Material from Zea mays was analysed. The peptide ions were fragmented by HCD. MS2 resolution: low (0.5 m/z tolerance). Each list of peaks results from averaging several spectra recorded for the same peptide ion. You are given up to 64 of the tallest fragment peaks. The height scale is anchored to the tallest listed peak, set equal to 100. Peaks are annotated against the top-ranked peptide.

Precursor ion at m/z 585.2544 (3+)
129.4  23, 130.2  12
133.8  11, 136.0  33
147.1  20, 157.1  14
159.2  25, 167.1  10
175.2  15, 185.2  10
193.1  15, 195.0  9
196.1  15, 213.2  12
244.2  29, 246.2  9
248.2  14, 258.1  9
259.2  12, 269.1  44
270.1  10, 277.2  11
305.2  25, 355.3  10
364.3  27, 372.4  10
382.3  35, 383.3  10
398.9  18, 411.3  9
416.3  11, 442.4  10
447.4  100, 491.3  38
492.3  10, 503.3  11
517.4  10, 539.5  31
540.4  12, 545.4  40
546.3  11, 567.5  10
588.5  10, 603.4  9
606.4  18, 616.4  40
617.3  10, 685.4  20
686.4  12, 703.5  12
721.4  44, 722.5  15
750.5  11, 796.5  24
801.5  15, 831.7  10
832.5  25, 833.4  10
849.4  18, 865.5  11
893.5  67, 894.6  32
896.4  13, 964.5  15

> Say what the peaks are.
721.4 = y6 | 269.1 = b2 | 545.4 = b4 | 616.4 = b5 | 491.3 = y4 | 382.3 = b3 | 136.0 = imm Y | 364.3 = b3-H2O | 305.2 = y3 | 159.2 = imm W | 685.4 = b6-H2O | 147.1 = y1 | 606.4 = y5 | 849.4 = y7 | 964.5 = y8 | 722.5 = y6 isotope | 248.2 = y2 | 703.5 = b6 | 546.3 = b4 isotope | 617.3 = b5 isotope | 383.3 = b3 isotope | 492.3 = y4 isotope | 246.2 = y4 2+

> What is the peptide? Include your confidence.
1. HMIYASSDQDDWGTK (confidence 99%)

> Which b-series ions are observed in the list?
b2, b3, b4, b5 and b6.

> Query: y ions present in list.
y1, y2, y3, y4, y5, y6, y7 and y8.

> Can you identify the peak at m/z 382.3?
m/z 382.3 is identified as b3, representing the first 3 residues (HMI), charge 1+.